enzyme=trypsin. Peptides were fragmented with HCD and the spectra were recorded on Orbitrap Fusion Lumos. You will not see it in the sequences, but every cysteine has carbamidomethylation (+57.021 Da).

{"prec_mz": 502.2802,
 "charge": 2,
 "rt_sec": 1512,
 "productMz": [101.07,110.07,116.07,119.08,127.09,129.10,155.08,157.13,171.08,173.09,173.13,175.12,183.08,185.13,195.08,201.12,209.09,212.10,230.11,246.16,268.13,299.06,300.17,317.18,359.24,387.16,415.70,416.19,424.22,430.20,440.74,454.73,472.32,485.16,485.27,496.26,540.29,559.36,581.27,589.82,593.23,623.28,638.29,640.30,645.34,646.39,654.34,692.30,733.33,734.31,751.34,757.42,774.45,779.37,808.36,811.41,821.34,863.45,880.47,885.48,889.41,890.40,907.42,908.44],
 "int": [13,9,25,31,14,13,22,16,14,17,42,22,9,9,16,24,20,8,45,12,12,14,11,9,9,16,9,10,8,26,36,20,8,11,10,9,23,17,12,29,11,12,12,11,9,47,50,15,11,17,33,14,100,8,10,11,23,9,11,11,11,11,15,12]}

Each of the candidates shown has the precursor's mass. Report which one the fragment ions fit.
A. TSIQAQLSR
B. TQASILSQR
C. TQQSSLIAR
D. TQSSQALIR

C = TQQSSLIAR. Match counts for b and y ions: 1 for A, 3 for B, 8 for C and 4 for D.

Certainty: confident
Peak identities: 175.12: y1, 246.16: y2, 359.24: y3, 472.32: y4, 559.36: y5, 646.39: y6, 774.45: y7, 230.11: b2, 757.42: y7-NH3, 885.48: y8-NH3, 212.10: b2-H2O, 101.07: immonium Q